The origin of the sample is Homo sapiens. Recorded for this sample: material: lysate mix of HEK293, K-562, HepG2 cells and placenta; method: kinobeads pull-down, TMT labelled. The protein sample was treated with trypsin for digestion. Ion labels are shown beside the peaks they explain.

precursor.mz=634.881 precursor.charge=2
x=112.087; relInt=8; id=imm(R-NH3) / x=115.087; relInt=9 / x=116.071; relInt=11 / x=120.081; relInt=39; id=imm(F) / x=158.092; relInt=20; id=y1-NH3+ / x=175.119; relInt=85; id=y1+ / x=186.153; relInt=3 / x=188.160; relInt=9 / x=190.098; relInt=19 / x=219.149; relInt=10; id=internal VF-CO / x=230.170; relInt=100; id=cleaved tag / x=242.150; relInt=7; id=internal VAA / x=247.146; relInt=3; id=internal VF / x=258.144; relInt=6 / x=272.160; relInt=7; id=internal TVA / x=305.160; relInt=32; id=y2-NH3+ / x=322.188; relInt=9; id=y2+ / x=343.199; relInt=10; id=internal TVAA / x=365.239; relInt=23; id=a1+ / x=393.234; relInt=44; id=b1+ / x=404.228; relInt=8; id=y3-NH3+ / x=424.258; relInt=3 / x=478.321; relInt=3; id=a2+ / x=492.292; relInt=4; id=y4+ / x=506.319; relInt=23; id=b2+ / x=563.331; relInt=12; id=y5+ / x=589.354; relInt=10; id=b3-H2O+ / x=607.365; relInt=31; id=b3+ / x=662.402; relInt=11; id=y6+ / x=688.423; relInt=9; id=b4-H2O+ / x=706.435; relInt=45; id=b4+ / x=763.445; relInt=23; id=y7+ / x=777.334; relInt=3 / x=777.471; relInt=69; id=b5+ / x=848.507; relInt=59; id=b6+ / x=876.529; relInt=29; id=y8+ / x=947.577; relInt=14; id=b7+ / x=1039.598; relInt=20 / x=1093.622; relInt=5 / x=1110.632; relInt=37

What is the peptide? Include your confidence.
[TMT6plex]-YLTVAAVFR
Match probability: 0.99
Runners-up: n/a

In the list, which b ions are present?
b1, b2, b3, b4, b5, b6 and b7.

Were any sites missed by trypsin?
Zero missed sites.

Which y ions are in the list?
y1, y2, y4, y5, y6, y7 and y8.

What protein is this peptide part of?
Tubulin beta-4A chain (TUBB4A, P04350), residues 310 to 318; the same sequence is also encoded elsewhere (other genes: 2).